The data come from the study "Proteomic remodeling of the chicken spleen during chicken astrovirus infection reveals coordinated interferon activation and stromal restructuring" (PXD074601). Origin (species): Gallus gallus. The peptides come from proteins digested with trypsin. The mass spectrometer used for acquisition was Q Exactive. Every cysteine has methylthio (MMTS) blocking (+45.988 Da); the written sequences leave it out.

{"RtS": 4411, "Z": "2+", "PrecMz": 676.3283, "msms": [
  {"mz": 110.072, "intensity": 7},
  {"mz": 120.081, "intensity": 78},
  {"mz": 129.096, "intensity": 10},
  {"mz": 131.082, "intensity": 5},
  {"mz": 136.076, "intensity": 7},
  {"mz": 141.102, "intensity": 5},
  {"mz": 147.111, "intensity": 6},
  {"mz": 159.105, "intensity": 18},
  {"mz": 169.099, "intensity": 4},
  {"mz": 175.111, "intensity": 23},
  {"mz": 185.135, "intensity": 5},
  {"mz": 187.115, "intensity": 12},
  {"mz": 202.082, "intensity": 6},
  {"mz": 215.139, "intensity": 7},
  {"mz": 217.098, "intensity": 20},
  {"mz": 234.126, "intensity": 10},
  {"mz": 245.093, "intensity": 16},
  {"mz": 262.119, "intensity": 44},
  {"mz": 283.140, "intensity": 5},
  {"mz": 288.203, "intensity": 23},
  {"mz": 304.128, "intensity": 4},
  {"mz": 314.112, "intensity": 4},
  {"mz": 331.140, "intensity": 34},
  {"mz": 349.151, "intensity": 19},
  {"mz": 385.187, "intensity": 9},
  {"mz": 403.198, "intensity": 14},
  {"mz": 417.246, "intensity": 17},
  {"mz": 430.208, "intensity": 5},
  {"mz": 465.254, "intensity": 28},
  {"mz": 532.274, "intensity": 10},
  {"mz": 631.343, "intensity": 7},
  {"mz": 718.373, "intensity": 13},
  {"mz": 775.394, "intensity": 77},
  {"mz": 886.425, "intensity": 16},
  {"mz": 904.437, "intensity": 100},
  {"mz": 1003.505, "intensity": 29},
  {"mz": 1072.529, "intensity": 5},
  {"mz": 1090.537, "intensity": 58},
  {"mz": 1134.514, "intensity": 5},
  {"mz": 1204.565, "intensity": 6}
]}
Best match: FNSVEGSVDELR
Confidence: 99%
Mods: none
Precursor error: +0.4 ppm
Matched intensity: 74%
Bond coverage: 9 of 11
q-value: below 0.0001
Protein: Cytoskeleton associated protein 4 (A0A8V0YFA7)
Protein positions: 357-368
Measured neutral mass: 1350.642 Da
Annotated peaks: 288.203 = y2 +LR, 417.246 = y3 +E, 532.274 = y4 +D, 631.343 = y5 +V, 718.373 = y6 +S, 775.394 = y7 +G, 904.437 = y8 +E, 1003.505 = y9 +V, 1090.537 = y10 +S, 262.119 = b2 +FN, 349.151 = b3 +S, 886.425 = y8-H2O, 1072.529 = y10-H2O, 245.093 = b2-NH3, 331.140 = b3-H2O, 430.208 = b4-H2O, 234.126 = a2, 202.082 = int(NS), 120.081 = imm F